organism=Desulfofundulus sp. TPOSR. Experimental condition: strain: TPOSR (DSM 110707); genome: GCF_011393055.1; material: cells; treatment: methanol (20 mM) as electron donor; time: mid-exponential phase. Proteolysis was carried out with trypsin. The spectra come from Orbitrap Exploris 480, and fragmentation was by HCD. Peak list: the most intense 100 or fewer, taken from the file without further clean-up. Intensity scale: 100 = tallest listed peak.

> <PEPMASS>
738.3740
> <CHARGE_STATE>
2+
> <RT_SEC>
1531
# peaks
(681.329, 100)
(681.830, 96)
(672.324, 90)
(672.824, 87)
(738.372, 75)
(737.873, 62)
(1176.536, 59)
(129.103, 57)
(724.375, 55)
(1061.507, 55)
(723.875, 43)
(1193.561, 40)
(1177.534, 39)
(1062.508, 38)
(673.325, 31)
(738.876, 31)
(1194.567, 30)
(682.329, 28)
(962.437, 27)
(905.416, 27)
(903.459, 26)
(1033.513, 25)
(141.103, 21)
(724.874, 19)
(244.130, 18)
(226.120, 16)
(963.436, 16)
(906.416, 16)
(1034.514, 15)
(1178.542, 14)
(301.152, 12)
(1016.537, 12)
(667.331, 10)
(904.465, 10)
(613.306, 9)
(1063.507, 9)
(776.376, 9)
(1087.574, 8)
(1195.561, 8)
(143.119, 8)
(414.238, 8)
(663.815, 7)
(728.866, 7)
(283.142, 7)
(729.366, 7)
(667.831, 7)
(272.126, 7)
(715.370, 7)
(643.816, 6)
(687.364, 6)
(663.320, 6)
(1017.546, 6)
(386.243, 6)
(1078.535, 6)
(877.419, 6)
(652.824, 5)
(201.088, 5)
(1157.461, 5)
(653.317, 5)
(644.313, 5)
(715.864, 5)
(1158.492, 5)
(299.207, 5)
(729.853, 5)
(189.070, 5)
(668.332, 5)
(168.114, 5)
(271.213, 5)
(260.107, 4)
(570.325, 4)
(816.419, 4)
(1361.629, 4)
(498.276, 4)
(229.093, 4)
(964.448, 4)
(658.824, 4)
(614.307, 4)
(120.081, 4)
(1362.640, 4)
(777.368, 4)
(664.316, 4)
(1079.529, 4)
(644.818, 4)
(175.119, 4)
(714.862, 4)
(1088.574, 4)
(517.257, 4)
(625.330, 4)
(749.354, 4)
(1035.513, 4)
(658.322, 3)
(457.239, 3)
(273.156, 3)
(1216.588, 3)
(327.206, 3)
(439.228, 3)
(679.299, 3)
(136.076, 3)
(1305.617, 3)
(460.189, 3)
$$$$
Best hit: not identified